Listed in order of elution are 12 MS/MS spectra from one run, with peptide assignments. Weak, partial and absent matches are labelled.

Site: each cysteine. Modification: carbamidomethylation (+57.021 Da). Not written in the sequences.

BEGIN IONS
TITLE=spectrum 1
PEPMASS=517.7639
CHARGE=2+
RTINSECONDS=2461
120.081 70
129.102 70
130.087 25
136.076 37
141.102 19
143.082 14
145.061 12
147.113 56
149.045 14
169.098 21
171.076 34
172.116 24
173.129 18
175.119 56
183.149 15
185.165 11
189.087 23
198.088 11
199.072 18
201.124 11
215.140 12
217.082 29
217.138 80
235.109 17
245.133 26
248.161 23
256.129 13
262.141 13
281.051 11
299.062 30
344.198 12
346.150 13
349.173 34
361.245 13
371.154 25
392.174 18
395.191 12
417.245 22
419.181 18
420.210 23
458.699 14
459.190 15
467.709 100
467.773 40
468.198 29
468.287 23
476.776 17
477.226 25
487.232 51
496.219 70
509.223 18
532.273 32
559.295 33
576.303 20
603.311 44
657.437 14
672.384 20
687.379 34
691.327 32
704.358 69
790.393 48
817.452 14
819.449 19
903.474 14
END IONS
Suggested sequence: ESITADIER via the M+1 peak
Match probability: 99%
Modified residues: none
Calculated monoisotopic mass: 1032.5088 Da
Matched intensity: 17%
Bonds covered: 6 of 8
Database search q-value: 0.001
Explained peaks: y1 = 175.119; y3 = 417.245; y4 = 532.273; y5 = 603.311; y6 = 704.358; y7 = 817.452; b2 = 217.082; b2-H2O = 199.072; a2 = 189.087

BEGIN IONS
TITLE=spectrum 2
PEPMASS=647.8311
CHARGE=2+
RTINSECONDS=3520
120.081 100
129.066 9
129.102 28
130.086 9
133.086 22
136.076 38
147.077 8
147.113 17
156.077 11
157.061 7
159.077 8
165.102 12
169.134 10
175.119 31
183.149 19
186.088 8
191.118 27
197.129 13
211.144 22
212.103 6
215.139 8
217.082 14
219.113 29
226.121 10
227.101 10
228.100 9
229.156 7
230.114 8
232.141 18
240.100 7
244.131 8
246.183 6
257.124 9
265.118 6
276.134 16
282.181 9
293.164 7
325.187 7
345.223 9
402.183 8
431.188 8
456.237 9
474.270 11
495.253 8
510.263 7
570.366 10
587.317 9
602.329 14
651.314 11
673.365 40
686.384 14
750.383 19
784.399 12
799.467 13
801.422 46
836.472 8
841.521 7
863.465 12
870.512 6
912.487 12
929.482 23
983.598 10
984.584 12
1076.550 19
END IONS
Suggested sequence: SSANALVDTLM[+15.9949]R via the M+1 peak
Match probability: 75%
Explained peaks: y1 = 175.119; y5 = 651.314; y6 = 750.383; y7 = 863.465; b5 = 431.188; y5-CH4SO = 587.317; y6-CH4SO = 686.384; y7-CH4SO = 799.467; b2-H2O = 157.061; b3-H2O = 228.100; a2 = 147.077

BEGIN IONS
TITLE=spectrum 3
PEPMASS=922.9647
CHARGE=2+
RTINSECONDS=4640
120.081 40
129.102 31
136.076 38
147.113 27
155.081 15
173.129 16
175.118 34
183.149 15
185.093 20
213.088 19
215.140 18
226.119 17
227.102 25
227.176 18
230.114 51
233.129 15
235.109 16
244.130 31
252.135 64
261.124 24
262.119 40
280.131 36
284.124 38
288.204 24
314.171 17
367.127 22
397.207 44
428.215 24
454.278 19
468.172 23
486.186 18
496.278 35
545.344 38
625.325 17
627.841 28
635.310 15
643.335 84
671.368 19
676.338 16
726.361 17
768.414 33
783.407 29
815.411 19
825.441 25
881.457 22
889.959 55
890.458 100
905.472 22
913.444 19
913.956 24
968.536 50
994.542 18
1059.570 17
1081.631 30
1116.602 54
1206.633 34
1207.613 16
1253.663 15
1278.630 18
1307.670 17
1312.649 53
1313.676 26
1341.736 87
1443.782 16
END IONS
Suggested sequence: VDLM[+15.9949]DHGTNALDILSGR via the M+2 peak
Match probability: 75%
Explained peaks: y1 = 175.118; y5 = 545.344; y10 = 1059.570; y11 = 1116.602; y12 = 1253.663; y6-NH3 = 643.335; y13-NH3 2+ = 676.338; p-CH4SO 2+ = 889.959; p-NH3 2+ = 913.444; p-CH4SO 2+ M+1 = 890.458

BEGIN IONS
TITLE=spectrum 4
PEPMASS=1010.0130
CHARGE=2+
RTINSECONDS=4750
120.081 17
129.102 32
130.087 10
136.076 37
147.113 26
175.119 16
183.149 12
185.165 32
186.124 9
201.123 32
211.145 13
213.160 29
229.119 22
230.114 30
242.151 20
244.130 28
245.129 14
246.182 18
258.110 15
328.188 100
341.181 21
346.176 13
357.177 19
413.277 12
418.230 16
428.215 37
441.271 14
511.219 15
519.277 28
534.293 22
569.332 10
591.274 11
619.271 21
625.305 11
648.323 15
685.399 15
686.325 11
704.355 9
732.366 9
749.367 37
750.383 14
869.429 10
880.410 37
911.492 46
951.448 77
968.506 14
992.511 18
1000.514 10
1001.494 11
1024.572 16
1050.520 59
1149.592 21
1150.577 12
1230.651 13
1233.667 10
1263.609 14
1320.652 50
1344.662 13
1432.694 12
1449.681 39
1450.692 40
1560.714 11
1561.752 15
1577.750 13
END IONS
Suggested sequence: VLDLQEGNVVAMTETGDVK via the M+1 peak
Match probability: 99%
Modified residues: none
Calculated monoisotopic mass: 2017.0038 Da
Matched intensity: 66%
Bonds covered: 16 of 18
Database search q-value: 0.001
Explained peaks: y1 = 147.113; y2 = 246.182; y4 = 418.230; y5 = 519.277; y6 = 648.323; y7 = 749.367; y8 = 880.410; y9 = 951.448; y10 = 1050.520; y11 = 1149.592; y12 = 1263.609; y13 = 1320.652; y14 = 1449.681; y15 = 1577.750; b2 = 213.160; b3 = 328.188; b4 = 441.271; b5 = 569.332; b8 = 869.429; b9 = 968.506; y1-H2O = 129.102; y1-NH3 = 130.087; y15-NH3 = 1560.714; a2 = 185.165; a4 = 413.277; p-H2O 2+ = 1000.514; int(LD-CO) = 201.123; int(LD) = 229.119; int(QE-CO) = 230.114; int(LQ) = 242.151; int(QE) = 258.110; int(DLQ) = 357.177; int(LQEG) = 428.215; y14 M+1 = 1450.692

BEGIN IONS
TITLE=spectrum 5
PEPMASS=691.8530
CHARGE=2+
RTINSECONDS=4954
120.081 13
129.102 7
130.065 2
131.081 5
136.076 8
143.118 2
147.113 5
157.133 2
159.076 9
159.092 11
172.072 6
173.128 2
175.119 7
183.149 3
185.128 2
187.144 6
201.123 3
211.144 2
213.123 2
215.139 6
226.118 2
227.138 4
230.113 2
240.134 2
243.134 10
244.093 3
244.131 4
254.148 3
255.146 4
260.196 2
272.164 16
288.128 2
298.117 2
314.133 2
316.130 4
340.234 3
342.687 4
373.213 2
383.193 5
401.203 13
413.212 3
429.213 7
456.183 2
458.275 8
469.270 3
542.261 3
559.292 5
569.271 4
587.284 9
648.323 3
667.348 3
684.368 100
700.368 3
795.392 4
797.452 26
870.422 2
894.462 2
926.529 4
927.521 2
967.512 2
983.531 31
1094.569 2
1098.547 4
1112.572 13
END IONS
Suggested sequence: GNIGFVFTN[+0.9840]GDLK
Match probability: 80%
Explained peaks: y1 = 147.113; y2 = 260.196; y6 = 648.323; y7 = 795.392; y8 = 894.462; y10 = 1098.547; b2 = 172.072; y1-H2O = 129.102; imm F = 120.081

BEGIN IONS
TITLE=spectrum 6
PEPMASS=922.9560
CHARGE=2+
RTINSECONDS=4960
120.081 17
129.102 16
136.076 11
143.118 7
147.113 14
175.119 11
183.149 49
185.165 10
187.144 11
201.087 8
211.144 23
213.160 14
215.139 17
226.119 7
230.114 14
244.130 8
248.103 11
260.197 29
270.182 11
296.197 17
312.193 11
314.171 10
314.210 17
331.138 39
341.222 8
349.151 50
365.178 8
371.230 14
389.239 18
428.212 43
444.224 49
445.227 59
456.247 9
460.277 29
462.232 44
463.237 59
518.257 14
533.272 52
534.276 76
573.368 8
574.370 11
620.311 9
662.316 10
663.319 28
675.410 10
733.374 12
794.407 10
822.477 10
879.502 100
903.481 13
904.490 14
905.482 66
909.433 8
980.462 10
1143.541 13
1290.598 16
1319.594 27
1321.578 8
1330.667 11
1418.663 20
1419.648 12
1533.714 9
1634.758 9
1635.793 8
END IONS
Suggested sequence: PITSGVFYADYLNQEK
Match probability: 98%
Modified residues: none
Calculated monoisotopic mass: 1843.8992 Da
Matched intensity: 17%
Bonds covered: 10 of 15
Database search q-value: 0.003
Explained peaks: y1 = 147.113; y4 = 518.257; y6 = 794.407; y7 = 909.433; y8 = 980.462; y9 = 1143.541; y10 = 1290.598; y13 = 1533.714; y14 = 1634.758; b2 = 211.144; b3 = 312.193; b5 = 456.247; y1-H2O = 129.102; a2 = 183.149; imm F = 120.081; imm Y = 136.076

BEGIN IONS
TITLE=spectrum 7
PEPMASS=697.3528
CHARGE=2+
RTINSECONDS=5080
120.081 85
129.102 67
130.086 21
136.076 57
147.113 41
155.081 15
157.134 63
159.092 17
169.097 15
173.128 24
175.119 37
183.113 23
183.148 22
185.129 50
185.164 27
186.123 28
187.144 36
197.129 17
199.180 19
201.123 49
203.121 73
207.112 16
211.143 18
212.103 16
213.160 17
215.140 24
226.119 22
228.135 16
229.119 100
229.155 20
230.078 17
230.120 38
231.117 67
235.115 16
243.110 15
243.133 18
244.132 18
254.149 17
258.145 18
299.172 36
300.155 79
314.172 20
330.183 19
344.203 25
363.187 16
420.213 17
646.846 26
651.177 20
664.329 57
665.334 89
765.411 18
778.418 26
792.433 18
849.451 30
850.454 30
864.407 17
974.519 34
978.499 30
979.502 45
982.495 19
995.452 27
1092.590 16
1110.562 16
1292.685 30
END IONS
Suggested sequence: ALNVMDIAMATDK via the M+1 peak
Match probability: 80%
Explained peaks: y1 = 147.113; y3 = 363.187; y8 = 864.407; y9 = 995.452; b2 = 185.129; b3 = 299.172; y1-H2O = 129.102; y1-NH3 = 130.086; y2-H2O = 244.132; a2 = 157.134

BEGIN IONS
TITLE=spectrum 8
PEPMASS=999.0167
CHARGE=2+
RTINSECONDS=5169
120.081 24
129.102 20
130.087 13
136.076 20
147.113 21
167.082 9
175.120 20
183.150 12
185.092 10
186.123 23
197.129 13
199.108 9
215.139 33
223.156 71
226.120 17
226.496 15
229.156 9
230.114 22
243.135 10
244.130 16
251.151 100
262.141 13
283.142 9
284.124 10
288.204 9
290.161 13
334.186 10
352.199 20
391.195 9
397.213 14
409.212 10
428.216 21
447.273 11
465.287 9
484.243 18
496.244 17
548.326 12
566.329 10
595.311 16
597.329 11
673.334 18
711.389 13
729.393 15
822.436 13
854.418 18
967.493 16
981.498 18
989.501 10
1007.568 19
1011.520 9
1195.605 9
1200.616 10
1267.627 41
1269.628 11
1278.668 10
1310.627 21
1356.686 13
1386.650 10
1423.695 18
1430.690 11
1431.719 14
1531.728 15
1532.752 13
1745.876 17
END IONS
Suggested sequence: HLTITYPNAYNIVSFDK via the M+1 peak
Match probability: 99%
Modified residues: none
Calculated monoisotopic mass: 1995.0102 Da
Matched intensity: 62%
Bonds covered: 12 of 16
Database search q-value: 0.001
Explained peaks: y1 = 147.113; y2 = 262.141; y3 = 409.212; y4 = 496.244; y5 = 595.311; y7 = 822.436; y11 = 1267.627; y12 = 1430.690; y13 = 1531.728; y15 = 1745.876; b2 = 251.151; b3 = 352.199; b4 = 465.287; b5 = 566.329; b6 = 729.393; b9 = 1011.520; y1-H2O = 129.102; y1-NH3 = 130.087; y2-H2O = 244.130; y3-H2O = 391.195; y8-H2O = 967.493; y8-H2O 2+ = 484.243; b3-H2O = 334.186; b4-H2O = 447.273; b5-H2O = 548.326; b6-H2O = 711.389; a2 = 223.156; p-H2O 2+ = 989.501; int(LT-H2O) = 197.129; int(LT) = 215.139; int(PNA) = 283.142; int(PNAYNI) = 673.334; imm F = 120.081; imm Y = 136.076

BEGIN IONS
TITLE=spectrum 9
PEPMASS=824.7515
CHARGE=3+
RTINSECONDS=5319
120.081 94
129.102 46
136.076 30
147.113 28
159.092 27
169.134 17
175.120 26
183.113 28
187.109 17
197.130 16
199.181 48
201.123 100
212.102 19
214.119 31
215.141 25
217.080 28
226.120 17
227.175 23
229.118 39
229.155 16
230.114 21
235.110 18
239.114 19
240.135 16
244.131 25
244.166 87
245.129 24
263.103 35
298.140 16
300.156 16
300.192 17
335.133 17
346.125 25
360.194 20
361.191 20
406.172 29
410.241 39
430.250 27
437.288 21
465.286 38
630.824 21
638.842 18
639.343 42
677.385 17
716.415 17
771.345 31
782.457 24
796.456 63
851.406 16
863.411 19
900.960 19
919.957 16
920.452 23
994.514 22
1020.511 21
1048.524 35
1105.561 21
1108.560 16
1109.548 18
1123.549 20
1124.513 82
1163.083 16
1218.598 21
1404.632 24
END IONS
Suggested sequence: FDLGSLLALHGESGGGEDGQKVER via the M+1 peak
Match probability: 90%
Modified residues: none
Calculated monoisotopic mass: 2470.2088 Da
Matched intensity: 19%
Bonds covered: 8 of 23
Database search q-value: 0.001
Explained peaks: y1 = 175.120; y6 = 716.415; y14 = 1404.632; y15 2+ = 771.345; y17 2+ = 863.411; y18 2+ = 919.957; y21 2+ = 1048.524; b2 = 263.103; a2 = 235.110; imm F = 120.081; y18 2+ M+1 = 920.452

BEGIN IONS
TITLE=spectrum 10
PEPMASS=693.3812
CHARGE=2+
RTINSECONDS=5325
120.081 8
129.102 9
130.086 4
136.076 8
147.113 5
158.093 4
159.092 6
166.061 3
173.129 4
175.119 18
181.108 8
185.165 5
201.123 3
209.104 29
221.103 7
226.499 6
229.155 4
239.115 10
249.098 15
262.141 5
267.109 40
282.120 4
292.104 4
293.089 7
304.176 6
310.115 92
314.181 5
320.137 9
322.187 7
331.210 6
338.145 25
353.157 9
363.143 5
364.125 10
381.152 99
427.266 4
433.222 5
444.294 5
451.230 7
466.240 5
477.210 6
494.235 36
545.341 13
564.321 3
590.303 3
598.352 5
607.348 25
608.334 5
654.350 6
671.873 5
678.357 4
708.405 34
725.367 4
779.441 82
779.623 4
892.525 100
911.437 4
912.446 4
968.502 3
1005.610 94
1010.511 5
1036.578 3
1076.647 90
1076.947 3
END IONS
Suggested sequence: [+43.0058]-EHALLAYTLGVR
Match probability: 90%
Modified residues: carbamylation on the N-terminus
Calculated monoisotopic mass: 1384.7463 Da
Matched intensity: 73%
Bonds covered: 9 of 11
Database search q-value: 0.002
Explained peaks: y1 = 175.119; y3 = 331.210; y4 = 444.294; y5 = 545.341; y6 = 708.405; y7 = 779.441; y8 = 892.525; y9 = 1005.610; y10 = 1076.647; b2 = 310.115; b3 = 381.152; b4 = 494.235; b6 = 678.357; y1-NH3 = 158.093; y3-NH3 = 314.181; y4-NH3 = 427.266; y11-H2O 2+ = 598.352; b2-H2O = 292.104; b3-H2O = 363.143; a2 = 282.120; a3 = 353.157; a4 = 466.240; int(HA-CO) = 181.108; int(HA) = 209.104; int(HAL) = 322.187; imm Y = 136.076

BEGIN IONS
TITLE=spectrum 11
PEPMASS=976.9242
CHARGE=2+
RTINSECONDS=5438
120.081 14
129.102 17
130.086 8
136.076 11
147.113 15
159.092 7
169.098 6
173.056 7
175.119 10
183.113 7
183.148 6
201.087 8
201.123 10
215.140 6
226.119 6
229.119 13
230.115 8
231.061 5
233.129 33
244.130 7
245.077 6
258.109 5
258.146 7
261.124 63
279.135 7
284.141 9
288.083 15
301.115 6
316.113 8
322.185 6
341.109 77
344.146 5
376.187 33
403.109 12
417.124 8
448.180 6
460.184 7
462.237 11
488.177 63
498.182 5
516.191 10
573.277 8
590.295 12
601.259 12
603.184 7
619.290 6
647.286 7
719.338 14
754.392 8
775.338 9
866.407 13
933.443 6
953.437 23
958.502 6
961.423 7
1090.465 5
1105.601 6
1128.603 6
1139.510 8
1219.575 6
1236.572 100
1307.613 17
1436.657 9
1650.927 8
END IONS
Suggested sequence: LDDGDEAPWSFEQWEK via the M+1 peak
Match probability: 99%
Modified residues: none
Calculated monoisotopic mass: 1950.8272 Da
Matched intensity: 43%
Bonds covered: 12 of 15
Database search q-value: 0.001
Explained peaks: y1 = 147.113; y3 = 462.237; y4 = 590.295; y5 = 719.338; y6 = 866.407; y7 = 953.437; y8 = 1139.510; y9 = 1236.572; y10 = 1307.613; y11 = 1436.657; b2 = 229.119; b3 = 344.146; b5 = 516.191; y1-H2O = 129.102; y1-NH3 = 130.086; y2-H2O = 258.146; b5-H2O = 498.182; a2 = 201.123; int(DDG) = 288.083; int(DEA) = 316.113; int(DDGD) = 403.109; int(DGDE) = 417.124; int(PWSFE) = 647.286; int(PWSFEQ) = 775.338; imm F = 120.081; imm W = 159.092

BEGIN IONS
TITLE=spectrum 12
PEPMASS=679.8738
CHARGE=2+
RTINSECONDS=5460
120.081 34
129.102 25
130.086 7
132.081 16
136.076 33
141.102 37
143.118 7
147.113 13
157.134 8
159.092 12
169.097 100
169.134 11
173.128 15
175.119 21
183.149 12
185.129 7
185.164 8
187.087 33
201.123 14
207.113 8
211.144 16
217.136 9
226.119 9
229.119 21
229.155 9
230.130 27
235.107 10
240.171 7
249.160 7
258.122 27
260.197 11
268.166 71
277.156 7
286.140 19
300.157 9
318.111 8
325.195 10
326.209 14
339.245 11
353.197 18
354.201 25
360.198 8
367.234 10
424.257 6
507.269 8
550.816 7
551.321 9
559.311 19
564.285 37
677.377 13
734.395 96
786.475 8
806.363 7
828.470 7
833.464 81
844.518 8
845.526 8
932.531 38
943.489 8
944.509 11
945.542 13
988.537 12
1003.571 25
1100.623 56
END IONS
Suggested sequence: AWPAVVGLGFGAGR via the M+1 peak
Match probability: 99%
Modified residues: none
Calculated monoisotopic mass: 1356.7303 Da
Matched intensity: 46%
Bonds covered: 10 of 13
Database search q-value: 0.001
Explained peaks: y1 = 175.119; y4 = 360.198; y5 = 507.269; y6 = 564.285; y7 = 677.377; y8 = 734.395; y9 = 833.464; y10 = 932.531; y11 = 1003.571; y12 = 1100.623; y12 2+ = 550.816; b2 = 258.122; a2 = 230.130; int(PAV) = 268.166; int(PAVV) = 367.234; int(PAVVG) = 424.257; imm F = 120.081; imm W = 159.092; y12 2+ M+1 = 551.321

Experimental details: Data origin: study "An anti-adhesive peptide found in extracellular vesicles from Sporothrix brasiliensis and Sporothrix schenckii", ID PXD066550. The sample was obtained from Sporothrix sp. Extracellular vesicles were isolated from two sporotrichosis agents, Sporothrix brasiliensis and Sporothrix schenckii, grown on solid medium, and their protein cargo was characterised by label-free proteomics to find shared and species-specific components. Three biological replicates per species were run, mostly in technical duplicate. EVs lyophilized, bead-lysed in 8 M urea, reduced (DTT), alkylated (iodoacetamide), trypsin-digested, stage-tip desalted; nanoLC C18 90-min gradient on Orbitrap Exploris 480, DDA with HCD. Proteins were subjected to digestion with trypsin. Precursors were fragmented using HCD; instrument: Orbitrap Exploris 480.